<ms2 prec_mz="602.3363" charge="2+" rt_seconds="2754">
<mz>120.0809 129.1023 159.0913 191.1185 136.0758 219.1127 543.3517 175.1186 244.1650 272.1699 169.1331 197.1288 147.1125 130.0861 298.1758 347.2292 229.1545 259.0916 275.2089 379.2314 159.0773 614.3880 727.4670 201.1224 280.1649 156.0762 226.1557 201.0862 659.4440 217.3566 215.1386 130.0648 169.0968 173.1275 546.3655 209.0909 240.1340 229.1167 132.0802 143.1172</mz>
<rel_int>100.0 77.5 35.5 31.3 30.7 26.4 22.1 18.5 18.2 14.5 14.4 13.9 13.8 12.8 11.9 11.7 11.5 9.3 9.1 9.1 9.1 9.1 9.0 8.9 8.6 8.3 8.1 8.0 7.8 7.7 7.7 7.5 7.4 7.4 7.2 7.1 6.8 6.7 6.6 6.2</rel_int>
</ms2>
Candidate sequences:
#1 FAEEIAPVTVK	0.99
PTMs: none; Formula: C56H90N12O17; Calculated monoisotopic mass: 1202.6547 Da; Matched intensity: 53%; Bond coverage: 6 of 10; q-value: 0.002; Neutral mass: 1202.658 Da
Peak annotations:
147.11 y(1)
347.23 y(3)
543.35 y(5)
614.39 y(6)
727.47 y(7)
219.11 b(2)
129.10 y(1)-H2O
130.09 y(1)-NH3
229.15 y(2)-NH3
191.12 a(2)
280.16 int(PVT-H2O)
298.18 int(PVT)
120.08 imm. F

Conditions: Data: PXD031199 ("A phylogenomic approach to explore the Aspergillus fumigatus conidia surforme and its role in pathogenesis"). Sample conditions: material: conidial surface peptides (trypsin shaving); medium: potato dextrose agar. The digest was prepared with trypsin. What were the spectra measured on? Q Exactive HF.